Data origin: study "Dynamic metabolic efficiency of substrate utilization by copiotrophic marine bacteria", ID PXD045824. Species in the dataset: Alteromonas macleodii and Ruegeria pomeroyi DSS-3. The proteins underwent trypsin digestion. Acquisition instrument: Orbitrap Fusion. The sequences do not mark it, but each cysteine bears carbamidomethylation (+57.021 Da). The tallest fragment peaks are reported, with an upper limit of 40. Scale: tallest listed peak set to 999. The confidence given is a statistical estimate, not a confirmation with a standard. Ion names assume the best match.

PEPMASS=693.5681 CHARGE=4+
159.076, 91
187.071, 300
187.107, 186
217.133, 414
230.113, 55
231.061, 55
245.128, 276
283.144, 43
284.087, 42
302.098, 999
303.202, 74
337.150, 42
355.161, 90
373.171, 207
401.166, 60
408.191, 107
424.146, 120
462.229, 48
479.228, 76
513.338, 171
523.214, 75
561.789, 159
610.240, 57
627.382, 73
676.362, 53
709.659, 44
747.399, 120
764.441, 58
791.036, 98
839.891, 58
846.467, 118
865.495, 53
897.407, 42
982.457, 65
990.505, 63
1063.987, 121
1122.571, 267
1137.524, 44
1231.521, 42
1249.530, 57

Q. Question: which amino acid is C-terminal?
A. K (lysine).

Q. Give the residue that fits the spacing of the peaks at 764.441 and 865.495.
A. The gap amounts to 101.054; the matching residue is threonine (T) at residue mass 101.048.

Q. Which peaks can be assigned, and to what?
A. 303.202 is y3; 513.338 is y5; 627.382 is y6; 764.441 is y7; 865.495 is y8; 1122.571 is y10; 561.789 is y10 2+; 839.891 is y15 2+; 897.407 is y16 2+; 982.457 is y18 2+; 1063.987 is y19 2+; 709.659 is y19 3+; 1137.524 is y20 2+; 791.036 is y21 3+; 187.071 is b2; 302.098 is b3; 401.166 is b4; 284.087 is b3-H2O; 159.076 is a2; 373.171 is a4; 217.133 is internal PF-CO; 231.061 is internal DD; 245.128 is internal PF; 408.191 is internal PFY; 479.228 is internal PFYA; 610.240 is internal PCTHN

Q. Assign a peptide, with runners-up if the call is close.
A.
#1 ADDVPFYAVDHSCATPCTHNPLGVK | 0.99

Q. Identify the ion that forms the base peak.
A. It is b3 at m/z 302.098: the first 3 residues (ADD), charge 1+.

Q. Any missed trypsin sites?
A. No missed cleavages.